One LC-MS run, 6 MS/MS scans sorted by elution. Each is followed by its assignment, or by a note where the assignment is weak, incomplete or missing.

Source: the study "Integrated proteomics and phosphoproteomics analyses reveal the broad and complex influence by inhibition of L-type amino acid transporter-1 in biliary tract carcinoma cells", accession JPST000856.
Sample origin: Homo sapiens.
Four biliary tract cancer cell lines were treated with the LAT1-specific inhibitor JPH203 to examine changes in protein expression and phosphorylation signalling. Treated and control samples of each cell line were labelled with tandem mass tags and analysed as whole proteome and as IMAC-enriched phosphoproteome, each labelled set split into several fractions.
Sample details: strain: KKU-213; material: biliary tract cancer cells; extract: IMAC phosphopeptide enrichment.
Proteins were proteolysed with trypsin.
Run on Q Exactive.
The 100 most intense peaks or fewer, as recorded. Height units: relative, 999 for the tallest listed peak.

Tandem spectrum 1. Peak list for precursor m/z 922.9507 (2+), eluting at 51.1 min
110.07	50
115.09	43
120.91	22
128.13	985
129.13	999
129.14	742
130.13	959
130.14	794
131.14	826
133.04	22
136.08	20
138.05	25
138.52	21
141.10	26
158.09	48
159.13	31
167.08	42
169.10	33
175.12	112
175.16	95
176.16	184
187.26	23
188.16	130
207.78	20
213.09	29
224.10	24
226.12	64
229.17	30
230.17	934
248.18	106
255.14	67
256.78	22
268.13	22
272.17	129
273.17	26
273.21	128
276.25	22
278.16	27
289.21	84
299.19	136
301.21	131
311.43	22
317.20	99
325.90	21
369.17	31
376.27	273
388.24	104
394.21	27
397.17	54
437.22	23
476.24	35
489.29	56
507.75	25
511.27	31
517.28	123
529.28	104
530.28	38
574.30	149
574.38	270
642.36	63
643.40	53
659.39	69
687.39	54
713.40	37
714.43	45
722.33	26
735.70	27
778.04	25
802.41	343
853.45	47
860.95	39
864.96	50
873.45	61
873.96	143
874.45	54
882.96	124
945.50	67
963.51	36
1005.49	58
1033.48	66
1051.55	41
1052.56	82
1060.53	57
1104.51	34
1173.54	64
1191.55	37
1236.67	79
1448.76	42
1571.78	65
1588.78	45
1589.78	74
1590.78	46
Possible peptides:
1. [TMT6plex]-ASEGLDAC[Carbamidomethyl]AS[Phospho]PTK[TMT6plex]: firm
Fragment assignments: 129.13 tag reporter, 128.13 tag reporter, 130.13 tag reporter, 230.17 tag ion, 131.14 tag reporter, 130.14 tag reporter, 129.14 tag reporter, 802.41 b6, 376.27 y1, 574.38 y3, 574.30 b4, 873.96 prec-H3PO4++, 301.21 b1, 273.21 a1, 517.28 b3, 388.24 b2, 659.39 a5, 945.50 y7-H3PO4, 1033.48 b8, 1173.54 b10-H3PO4, 873.45 b7, 1005.49 a8, 1060.53 y8-H3PO4, 489.29 a3, 687.39 b5, 874.45 prec-H3PO4++ isotope, 643.40 y4-H3PO4, 714.43 y5-H3PO4, 1104.51 b9, 133.04 C(cam) immonium

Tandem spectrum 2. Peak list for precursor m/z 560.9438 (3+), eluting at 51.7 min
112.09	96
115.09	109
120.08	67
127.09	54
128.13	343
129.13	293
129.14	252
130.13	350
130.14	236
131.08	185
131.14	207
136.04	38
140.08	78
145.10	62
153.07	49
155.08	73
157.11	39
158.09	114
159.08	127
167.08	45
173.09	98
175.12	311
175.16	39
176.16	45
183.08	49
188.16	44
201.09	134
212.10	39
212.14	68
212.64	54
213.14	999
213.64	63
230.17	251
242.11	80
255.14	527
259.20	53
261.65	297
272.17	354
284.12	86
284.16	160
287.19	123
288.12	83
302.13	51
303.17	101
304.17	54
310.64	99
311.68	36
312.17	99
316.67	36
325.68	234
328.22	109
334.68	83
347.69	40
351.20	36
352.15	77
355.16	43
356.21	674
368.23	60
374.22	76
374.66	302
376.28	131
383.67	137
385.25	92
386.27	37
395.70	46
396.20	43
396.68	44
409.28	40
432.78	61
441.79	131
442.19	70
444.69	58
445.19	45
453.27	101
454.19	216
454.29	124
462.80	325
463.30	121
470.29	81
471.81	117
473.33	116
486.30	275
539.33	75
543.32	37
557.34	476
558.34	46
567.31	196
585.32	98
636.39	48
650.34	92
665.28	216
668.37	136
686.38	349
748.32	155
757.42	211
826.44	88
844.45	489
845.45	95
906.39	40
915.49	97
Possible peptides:
1. [TMT6plex]-GS[Phospho]PNTASAEATLPR: firm
Fragment assignments: 356.21 b2-H3PO4, 255.14 y2-NH3, 844.45 y8, 557.34 y5, 272.17 y2, 130.13 tag reporter, 686.38 y6, 128.13 tag reporter, 175.12 y1, 129.13 tag reporter, 486.30 y4, 129.14 tag reporter, 230.17 tag ion, 130.14 tag reporter, 665.28 b4, 454.19 b2, 757.42 y7, 131.14 tag reporter, 567.31 b4-H3PO4, 131.08 AS-CO internal, 748.32 b5-H2O, 201.09 AE internal, 159.08 AS internal, 287.19 b1, 158.09 y1-NH3, 453.27 b3-H3PO4, 173.09 TA internal, 915.49 y9, 112.09 R-NH3 immonium, 845.45 y8 isotope, 385.25 y3, 284.12 EAT-H2O internal, 288.12 SAE internal, 539.33 y5-H2O, 155.08 TA-H2O internal, 145.10 TA-CO internal, 368.23 y3-NH3, 259.20 a1, 302.13 EAT internal, 183.08 AE-H2O internal, 558.34 y5 isotope, 906.39 b7-H2O, 157.11 y1-H2O, 212.10 PN internal

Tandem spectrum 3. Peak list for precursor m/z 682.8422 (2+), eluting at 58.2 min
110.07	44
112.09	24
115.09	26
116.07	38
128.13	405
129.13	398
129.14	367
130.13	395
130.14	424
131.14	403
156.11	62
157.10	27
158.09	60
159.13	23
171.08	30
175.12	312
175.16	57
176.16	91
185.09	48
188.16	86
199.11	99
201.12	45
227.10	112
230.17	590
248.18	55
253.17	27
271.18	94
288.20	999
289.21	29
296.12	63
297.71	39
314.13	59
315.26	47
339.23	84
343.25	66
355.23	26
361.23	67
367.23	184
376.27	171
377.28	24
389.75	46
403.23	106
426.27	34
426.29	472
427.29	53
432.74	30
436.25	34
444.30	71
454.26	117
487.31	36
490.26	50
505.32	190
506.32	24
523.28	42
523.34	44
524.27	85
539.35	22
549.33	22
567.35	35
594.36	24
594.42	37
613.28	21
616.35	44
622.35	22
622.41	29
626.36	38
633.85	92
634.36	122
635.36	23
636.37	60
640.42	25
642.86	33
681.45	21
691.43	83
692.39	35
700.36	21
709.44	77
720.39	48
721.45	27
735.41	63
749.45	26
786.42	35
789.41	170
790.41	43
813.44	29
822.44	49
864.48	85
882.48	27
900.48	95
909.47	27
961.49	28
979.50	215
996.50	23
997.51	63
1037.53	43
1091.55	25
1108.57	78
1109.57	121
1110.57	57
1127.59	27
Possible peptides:
1. [TMT6plex]-HSLS[Phospho]LDDIR: firm
Fragment assignments: 288.20 y2, 230.17 tag ion, 130.14 tag reporter, 128.13 tag reporter, 131.14 tag reporter, 129.13 tag reporter, 130.13 tag reporter, 129.14 tag reporter, 175.12 y1, 979.50 b7-H3PO4, 367.23 b1, 634.36 prec-H3PO4++ isotope, 454.26 b2, 403.23 y3, 900.48 y8-H3PO4, 271.18 y2-NH3, 633.85 prec-H3PO4++, 864.48 b6-H3PO4, 339.23 a1, 158.09 y1-NH3, 636.37 b4-H3PO4, 490.26 b7-H3PO4++, 110.07 H immonium, 567.35 b3, 426.27 a2, 436.25 b2-H2O, 432.74 b6-H3PO4++, 289.21 y2 isotope, 813.44 y7-H3PO4, 749.45 b5-H3PO4, 112.09 R-NH3 immonium, 539.35 a3, 549.33 b3-H2O, 700.36 y6-H3PO4

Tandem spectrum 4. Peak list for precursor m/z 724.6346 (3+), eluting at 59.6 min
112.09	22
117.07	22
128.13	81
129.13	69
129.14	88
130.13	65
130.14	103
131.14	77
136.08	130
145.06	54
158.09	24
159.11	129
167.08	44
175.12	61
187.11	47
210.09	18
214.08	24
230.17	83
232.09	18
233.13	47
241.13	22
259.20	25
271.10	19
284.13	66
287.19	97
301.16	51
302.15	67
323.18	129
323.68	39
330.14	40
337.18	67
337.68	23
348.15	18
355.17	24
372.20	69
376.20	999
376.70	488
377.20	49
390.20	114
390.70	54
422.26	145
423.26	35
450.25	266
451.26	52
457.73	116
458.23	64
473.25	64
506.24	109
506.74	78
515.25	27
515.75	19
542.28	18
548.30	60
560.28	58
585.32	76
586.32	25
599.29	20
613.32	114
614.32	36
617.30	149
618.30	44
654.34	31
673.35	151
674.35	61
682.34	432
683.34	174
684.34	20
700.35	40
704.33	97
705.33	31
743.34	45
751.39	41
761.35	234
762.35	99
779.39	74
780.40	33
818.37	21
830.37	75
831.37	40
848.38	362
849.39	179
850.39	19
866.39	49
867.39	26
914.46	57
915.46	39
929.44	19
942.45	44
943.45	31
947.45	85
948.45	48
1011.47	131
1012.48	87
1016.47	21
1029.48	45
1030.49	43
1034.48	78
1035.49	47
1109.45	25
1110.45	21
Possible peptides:
1. [TMT6plex]-GYYS[Phospho]PYSVSGSGSTAGS[Phospho]R: fair
2. [TMT6plex]-GYYS[Phospho]PYSVSGSGS[Phospho]TAGSR: speculative
3. [TMT6plex]-GYYS[Phospho]PYSVSGS[Phospho]GSTAGSR: speculative
4. [TMT6plex]-GYYS[Phospho]PYSVSGSGST[Phospho]AGSR: speculative
Fragment assignments, assuming the first: 682.34 b4-H3PO4, 848.38 y10-H3PO4, 450.25 b2, 761.35 y9-H3PO4, 849.39 y10-H3PO4 isotope, 683.34 b4-H3PO4 isotope, 617.30 y7-H3PO4, 422.26 a2, 136.08 Y immonium, 159.11 SV-CO internal, 613.32 b3, 130.14 tag reporter, 762.35 y9-H3PO4 isotope, 704.33 y8-H3PO4, 287.19 b1, 129.14 tag reporter, 947.45 y11-H3PO4, 230.17 tag ion, 128.13 tag reporter, 1034.48 y12-H3PO4, 131.14 tag reporter, 585.32 a3, 779.39 b5-H3PO4, 372.20 y4-H3PO4, 129.13 tag reporter, 130.13 tag reporter, 473.25 y5-H3PO4, 175.12 y1, 560.28 y6-H3PO4, 145.06 SG internal, 451.26 b2 isotope, 301.16 y3-H3PO4, 948.45 y11-H3PO4 isotope, 187.11 SV internal, 1035.49 y12-H3PO4 isotope, 1029.48 b7-H3PO4, 942.45 b6-H3PO4, 618.30 y7-H3PO4 isotope, 1030.49 b7-H3PO4 isotope, 330.14 PYS-H2O internal, 614.32 b3 isotope, 423.26 a2 isotope, 780.40 b5-H3PO4 isotope, 943.45 b6-H3PO4 isotope, 705.33 y8-H3PO4 isotope, 259.20 a1, 1109.45 b7-H2O, 586.32 a3 isotope, 214.08 SGS-H2O internal, 158.09 y1-NH3, 112.09 R-NH3 immonium, 117.07 SG-CO internal, 1110.45 b7-H2O isotope, 684.34 b4-H3PO4 2nd isotope, 850.39 y10-H3PO4 2nd isotope, 232.09 SGS internal, 348.15 PYS internal

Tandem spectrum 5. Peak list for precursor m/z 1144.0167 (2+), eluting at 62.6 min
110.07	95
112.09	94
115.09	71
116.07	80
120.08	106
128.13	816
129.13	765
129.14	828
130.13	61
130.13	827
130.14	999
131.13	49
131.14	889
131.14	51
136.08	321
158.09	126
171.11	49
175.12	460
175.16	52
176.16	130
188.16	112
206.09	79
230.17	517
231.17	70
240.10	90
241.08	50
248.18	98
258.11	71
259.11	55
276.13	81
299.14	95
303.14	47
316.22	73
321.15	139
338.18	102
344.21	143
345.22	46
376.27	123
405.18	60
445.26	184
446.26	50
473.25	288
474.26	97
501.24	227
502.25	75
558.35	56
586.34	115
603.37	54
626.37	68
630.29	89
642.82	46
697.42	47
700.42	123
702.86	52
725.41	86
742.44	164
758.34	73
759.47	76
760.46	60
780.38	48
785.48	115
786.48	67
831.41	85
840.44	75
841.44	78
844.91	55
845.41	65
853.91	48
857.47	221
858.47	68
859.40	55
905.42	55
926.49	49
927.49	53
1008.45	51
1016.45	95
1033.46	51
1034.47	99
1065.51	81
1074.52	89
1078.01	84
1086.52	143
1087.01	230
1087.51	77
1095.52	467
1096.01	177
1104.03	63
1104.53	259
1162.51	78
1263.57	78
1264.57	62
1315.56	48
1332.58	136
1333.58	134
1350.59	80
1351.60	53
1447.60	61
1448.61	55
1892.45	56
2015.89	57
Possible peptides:
1. [TMT6plex]-NELRDS[Phospho]TEQFQEYYR: good
2. [TMT6plex]-NELRDST[Phospho]EQFQEYYR: speculative
Fragment assignments, assuming the first: 130.14 tag reporter, 131.14 tag reporter, 129.14 tag reporter, 130.13 tag reporter, 128.13 tag reporter, 129.13 tag reporter, 230.17 tag ion, 175.12 y1, 136.08 Y immonium, 473.25 b2, 501.24 y3, 857.47 b5, 445.26 a2, 742.44 b4, 344.21 b1, 321.15 y2-NH3, 1332.58 y10-H3PO4, 1333.58 y10-H3PO4 isotope, 158.09 y1-NH3, 586.34 b3, 120.08 F immonium, 338.18 y2, 474.26 b2 isotope, 112.09 R-NH3 immonium, 240.10 EQ-H2O internal, 630.29 y4, 725.41 b4-NH3, 276.13 QF internal, 1162.51 y8, 841.44 b5-NH3 isotope, 1263.57 y9, 502.25 y3 isotope, 840.44 b5-NH3, 316.22 a1, 758.34 y5, 258.11 EQ internal, 231.17 tag ion isotope, 858.47 b5 isotope, 845.41 b12-H3PO4++ isotope, 1264.57 y9 isotope, 130.13 tag reporter, 1447.60 y11-H3PO4, 405.18 EQF internal, 558.35 a3, 844.91 b12-H3PO4++, 1448.61 y11-H3PO4 isotope, 905.42 y6, 927.49 b6-H3PO4 isotope, 131.14 tag reporter, 1033.46 y7, 446.26 a2 isotope, 131.13 tag reporter, 926.49 b6-H3PO4, 780.38 b11-H3PO4++, 345.22 b1 isotope, 642.82 b9-H3PO4++

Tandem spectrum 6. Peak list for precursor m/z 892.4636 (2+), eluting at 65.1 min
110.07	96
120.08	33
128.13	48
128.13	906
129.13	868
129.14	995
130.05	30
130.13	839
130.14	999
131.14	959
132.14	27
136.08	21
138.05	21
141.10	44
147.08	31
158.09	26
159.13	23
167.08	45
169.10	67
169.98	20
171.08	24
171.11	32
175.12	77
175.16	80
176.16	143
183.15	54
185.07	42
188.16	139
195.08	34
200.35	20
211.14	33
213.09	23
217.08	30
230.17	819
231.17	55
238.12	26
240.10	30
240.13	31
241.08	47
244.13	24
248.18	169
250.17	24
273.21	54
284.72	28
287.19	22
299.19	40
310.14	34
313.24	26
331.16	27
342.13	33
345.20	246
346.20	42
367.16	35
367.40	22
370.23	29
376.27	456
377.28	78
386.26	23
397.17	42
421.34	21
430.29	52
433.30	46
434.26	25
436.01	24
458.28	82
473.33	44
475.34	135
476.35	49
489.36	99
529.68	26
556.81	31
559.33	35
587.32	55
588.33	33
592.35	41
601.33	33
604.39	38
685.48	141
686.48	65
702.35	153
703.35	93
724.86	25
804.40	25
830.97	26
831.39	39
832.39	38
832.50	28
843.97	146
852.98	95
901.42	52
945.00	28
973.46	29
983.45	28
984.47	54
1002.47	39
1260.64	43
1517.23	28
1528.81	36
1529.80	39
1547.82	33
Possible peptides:
1. [TMT6plex]-DLEDEST[Phospho]PIVK[TMT6plex]: fair
2. [TMT6plex]-DLEDES[Phospho]TPIVK[TMT6plex]: speculative
Fragment assignments, assuming the first: 130.14 tag reporter, 129.14 tag reporter, 131.14 tag reporter, 128.13 tag reporter, 129.13 tag reporter, 130.13 tag reporter, 230.17 tag ion, 376.27 y1, 345.20 b1, 702.35 b4, 685.48 y4, 475.34 y2, 703.35 b4 isotope, 458.28 b2, 377.28 y1 isotope, 686.48 y4 isotope, 587.32 b3, 231.17 tag ion isotope, 430.29 a2, 476.35 y2 isotope, 128.13 tag reporter, 346.20 b1 isotope, 831.39 b5, 832.39 b5 isotope, 559.33 a3, 588.33 b3 isotope, 132.14 tag reporter isotope